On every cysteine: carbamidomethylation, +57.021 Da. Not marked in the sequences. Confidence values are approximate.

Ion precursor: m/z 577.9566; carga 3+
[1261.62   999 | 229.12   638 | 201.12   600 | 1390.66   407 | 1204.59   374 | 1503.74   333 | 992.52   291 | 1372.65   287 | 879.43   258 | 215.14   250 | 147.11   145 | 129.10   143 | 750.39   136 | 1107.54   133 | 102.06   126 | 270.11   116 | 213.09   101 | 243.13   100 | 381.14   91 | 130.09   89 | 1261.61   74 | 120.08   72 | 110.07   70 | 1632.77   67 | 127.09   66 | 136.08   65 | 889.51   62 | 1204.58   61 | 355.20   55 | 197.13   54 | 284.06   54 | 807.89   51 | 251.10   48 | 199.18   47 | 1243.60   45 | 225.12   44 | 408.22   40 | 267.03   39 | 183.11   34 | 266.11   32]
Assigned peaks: y1 = 147.11 | y4 = 408.22 | y7 = 750.39 | y8 = 879.43 | y9 = 992.52 | y10 = 1107.54 | y11 = 1204.59 | y12 = 1261.62 | y13 = 1390.66 | y14 = 1503.74 | y15 = 1632.77 | b2 = 229.12 | y1-H2O = 129.10 | y1-NH3 = 130.09 | y12-H2O = 1243.60 | y13-H2O = 1372.65 | y15-H2O(2+) = 807.89 | a2 = 201.12 | int PD = 213.09 | int EI-CO = 215.14 | int EI-H2O = 225.12 | int EI = 243.13 | int GPD = 270.11 | immonium E = 102.06 | immonium F = 120.08
Top hit: VEIEGPDIEGREGGFK
Confidence: 99%
Other possibilities: none
Modified residues: none | Formula: C75H118N20O27 | Monoisotopic mass: 1730.8475 Da | Precursor error: +0.3 ppm | Explained intensity: 87% | Backbone bonds with an ion: 11 of 15 | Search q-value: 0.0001 | From protein: AHNAK nucleoprotein (ahnak, F1QZ50) | Species: Danio rerio | Neutral mass: 1730.848 Da | Residues the ladder does not order: G10-E12, G13-F15

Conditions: Sample species: Danio rerio. Recorded for this sample: material: larval heads. Digestion enzyme: trypsin. Note that the instrument was Q Exactive. Note that fragments of known charge are reported as if singly charged.